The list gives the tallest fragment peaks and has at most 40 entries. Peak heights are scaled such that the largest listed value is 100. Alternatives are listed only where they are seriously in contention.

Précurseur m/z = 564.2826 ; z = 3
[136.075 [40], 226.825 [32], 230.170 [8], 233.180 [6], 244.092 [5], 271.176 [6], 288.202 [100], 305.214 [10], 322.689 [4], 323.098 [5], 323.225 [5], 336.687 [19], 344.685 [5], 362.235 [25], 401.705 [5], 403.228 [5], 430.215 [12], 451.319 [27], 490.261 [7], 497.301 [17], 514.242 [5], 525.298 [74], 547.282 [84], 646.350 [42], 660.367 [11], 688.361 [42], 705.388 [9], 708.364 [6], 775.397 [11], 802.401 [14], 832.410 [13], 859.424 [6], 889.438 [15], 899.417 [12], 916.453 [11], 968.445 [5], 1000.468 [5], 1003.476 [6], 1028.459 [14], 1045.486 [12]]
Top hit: [+304.2071]-GYYNGGEVGSDIR
Probability correct: 99%
Competing matches: none
Modified residues: a TMTpro tag on the N-terminus
Chemical formula: C67[13C]7H112N18[15N]2O25
Share of listed intensity explained: 79%
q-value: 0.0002
Taxon: Bdellovibrio bacteriovorus
Neutral mass: 1689.826 Da
Residues whose order the peaks leave open: I12-R13
Identified fragments: y2+ 288.20; y5+ 547.28; b2+ 525.30; y6+ 646.35; b3+ 688.36; imm(Y) 136.08; b1+ 362.24; a2+ 497.30; y9+ 889.44; b7-NH3+ 1028.46; b4+ 802.40; y8+ 832.41; b7+ 1045.49; b6-NH3+ 899.42; y7+ 775.40; a3+ 660.37; b6+ 916.45; cleaved tag 305.21; y4+ 490.26; y2-NH3+ 271.18; b5+ 859.42; y10+ 1003.48; y3+ 403.23; internal GGE 244.09

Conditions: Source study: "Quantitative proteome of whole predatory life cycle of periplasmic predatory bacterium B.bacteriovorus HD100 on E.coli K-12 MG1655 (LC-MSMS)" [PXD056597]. Sample organism: Bdellovibrio bacteriovorus HD100. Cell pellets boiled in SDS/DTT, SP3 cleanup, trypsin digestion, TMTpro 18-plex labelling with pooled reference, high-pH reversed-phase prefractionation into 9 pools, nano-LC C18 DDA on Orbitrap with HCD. Sample details: strain: HD100 and K-12 MG1655; material: cell pellet; genotype: wild type; medium: Ca/HEPES buffer. Cleaved with trypsin. The spectra were recorded on Orbitrap Fusion Lumos.